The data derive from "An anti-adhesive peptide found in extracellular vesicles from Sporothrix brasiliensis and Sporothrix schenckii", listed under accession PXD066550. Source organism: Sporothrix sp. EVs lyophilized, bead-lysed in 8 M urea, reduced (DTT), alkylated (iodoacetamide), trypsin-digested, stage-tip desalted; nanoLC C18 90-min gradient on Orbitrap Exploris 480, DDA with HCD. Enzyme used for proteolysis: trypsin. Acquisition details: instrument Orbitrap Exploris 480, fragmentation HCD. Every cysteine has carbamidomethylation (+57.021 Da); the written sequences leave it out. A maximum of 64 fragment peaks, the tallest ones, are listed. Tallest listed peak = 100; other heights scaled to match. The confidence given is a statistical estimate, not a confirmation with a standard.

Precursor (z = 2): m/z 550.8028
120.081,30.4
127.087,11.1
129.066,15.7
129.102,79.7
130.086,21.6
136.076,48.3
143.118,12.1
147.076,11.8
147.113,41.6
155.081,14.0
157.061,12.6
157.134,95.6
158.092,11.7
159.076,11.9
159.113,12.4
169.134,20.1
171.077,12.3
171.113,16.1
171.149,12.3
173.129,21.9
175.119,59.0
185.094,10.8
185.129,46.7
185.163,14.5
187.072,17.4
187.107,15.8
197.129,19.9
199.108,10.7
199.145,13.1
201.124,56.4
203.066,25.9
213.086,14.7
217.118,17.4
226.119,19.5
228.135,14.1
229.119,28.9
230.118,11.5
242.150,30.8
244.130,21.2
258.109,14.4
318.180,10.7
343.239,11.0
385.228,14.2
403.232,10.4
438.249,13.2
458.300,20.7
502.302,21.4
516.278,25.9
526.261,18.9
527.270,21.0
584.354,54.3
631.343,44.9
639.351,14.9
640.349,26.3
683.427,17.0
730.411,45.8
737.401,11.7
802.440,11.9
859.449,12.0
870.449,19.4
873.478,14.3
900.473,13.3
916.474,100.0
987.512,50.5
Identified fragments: 916.474 is y8, 157.134 is a2, 175.119 is y1, 987.512 is y9, 185.129 is b2, 730.411 is y6, 631.343 is y5, 242.150 is b3, 502.302 is y4, 258.109 is internal AGE, 859.449 is y7, 158.092 is y1-NH3, 403.232 is y3
Peptide: LAGEVEVVER, 99%
Modified residues: none; Molecular formula: C47H81N13O17; Intensity explained: 34%; Bonds covered: 8 of 9; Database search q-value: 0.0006; Source protein: Branched-chain-amino-acid aminotransferase (SEUCBS140593_006455, A0ABP0C689); Position in protein: 331-340; Precursor neutral mass: 1099.591 Da; Residues whose order the peaks leave open: V8-E9